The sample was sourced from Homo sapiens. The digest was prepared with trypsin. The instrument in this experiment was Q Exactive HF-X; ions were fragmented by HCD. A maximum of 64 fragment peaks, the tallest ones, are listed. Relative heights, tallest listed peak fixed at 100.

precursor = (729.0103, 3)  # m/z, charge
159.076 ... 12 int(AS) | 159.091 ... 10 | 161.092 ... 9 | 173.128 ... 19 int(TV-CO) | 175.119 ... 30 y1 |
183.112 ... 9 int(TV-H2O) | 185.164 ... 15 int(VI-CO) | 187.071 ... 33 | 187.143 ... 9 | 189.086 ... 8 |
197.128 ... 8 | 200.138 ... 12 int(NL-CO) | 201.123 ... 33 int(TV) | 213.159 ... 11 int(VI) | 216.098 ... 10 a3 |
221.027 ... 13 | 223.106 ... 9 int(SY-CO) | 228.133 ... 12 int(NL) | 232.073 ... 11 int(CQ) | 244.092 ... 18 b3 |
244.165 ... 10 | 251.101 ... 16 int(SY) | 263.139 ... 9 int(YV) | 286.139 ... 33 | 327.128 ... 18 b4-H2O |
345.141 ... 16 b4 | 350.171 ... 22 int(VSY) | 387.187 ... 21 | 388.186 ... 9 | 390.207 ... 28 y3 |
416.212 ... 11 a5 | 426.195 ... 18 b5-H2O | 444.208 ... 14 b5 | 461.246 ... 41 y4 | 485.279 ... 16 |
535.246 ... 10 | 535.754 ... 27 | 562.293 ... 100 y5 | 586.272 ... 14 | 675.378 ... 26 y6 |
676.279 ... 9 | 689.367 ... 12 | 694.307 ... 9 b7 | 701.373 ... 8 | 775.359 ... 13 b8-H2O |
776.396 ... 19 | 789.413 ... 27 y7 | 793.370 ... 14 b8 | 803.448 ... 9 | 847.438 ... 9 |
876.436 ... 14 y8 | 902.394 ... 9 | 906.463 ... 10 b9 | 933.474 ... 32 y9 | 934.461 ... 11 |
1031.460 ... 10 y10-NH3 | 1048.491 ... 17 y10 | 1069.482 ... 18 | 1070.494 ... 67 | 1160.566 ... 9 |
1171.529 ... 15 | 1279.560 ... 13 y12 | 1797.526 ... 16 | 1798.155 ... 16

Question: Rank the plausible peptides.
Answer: AGDTVSYVICQDGSNLTASQR
How sure: almost certain, 99%

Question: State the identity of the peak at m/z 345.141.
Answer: m/z 345.141 is due to b4, that is, the first 4 residues (AGDT), charge 1+.

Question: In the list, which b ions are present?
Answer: b3, b4, b5, b7, b8 and b9.